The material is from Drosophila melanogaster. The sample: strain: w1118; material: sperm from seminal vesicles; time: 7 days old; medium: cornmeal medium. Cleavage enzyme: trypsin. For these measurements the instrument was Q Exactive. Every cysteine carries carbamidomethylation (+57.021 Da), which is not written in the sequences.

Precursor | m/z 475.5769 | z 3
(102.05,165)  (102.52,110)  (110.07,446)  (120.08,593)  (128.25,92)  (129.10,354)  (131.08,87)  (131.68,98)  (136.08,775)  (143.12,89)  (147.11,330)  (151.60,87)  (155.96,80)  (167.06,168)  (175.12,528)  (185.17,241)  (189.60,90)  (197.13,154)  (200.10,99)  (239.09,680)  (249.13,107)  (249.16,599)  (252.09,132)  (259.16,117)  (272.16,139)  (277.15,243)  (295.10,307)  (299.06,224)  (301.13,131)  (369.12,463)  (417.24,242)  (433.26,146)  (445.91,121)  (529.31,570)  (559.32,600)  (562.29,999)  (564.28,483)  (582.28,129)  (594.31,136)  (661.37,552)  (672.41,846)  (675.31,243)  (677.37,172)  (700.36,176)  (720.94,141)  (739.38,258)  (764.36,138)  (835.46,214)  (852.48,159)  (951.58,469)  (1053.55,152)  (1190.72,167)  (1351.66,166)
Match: RYLEVAEM[+15.9949]LER
Probability: 0.98
Could also be: nothing close
Modified residues: oxidation on M8
Calculated mass: 1423.7130 Da
Mass error: -2.9 ppm
Intensity explained: 30%
Backbone bonds with an ion: 6 of 10
Protein: Male fertility factor kl3 (kl-3, A8Y5B7)
Position in protein: 586-596
Species: Drosophila melanogaster
What each peak is:
175.12: y1+
417.24: y3+
564.28: y4+
764.36: y6+
433.26: b3+
562.29: b4+
661.37: b5+
675.31: y5-H2O+
700.36: y6-CH4SO+
102.05: imm. E
136.08: imm. Y